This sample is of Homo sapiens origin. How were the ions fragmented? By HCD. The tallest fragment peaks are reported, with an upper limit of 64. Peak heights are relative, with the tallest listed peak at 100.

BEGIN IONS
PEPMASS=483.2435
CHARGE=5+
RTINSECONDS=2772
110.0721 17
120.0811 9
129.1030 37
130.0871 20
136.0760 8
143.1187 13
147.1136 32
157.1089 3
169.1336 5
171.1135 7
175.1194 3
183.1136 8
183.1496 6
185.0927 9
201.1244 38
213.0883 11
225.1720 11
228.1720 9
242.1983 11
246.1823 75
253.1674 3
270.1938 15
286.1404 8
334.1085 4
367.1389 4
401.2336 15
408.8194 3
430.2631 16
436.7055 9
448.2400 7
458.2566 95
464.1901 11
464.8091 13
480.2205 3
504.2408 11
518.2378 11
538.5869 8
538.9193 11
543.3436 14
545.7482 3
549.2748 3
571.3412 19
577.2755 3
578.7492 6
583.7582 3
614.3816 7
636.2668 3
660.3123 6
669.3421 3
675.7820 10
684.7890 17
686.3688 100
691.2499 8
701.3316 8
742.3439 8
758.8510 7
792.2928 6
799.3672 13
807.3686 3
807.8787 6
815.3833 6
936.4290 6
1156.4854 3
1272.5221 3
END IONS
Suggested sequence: RIMGLDLPDGGHLTHGYMSDVK
Probability correct: 0.99
Modifications: none; Molecular formula: C104H166N30O32S2; Precursor error: +3.5 ppm; Share of listed intensity explained: 74%; Organism: Homo sapiens; Measured neutral mass: 2411.181 Da; Stretches of unproven order: R1-I2, G10-T14, Y17-M18, S19-D20
Interpreted peaks:
mz,ion
110.0721,immonium H
129.1030,y1-H2O
130.0871,y1-NH3
136.0760,immonium Y
143.1187,internal GL-CO
147.1136,y1
171.1135,internal GL
185.0927,internal PD-CO
213.0883,internal PD
228.1720,y2-H2O
242.1983,a2
246.1823,y2
253.1674,b2-NH3
270.1938,b2
286.1404,internal GLD
334.1085,internal MSD
367.1389,internal DGGH
401.2336,b3
430.2631,a4
448.2400,y4
458.2566,b4
464.1901,internal PDGGH
538.5869,y15^3
538.9193,y15^3 13C
543.3436,a5
571.3412,b5
577.2755,internal PDGGHL
669.3421,b6-NH3
686.3688,b6
701.3316,y13^2
742.3439,y6
758.8510,y14^2
799.3672,y7
807.3686,y15^2
936.4290,y8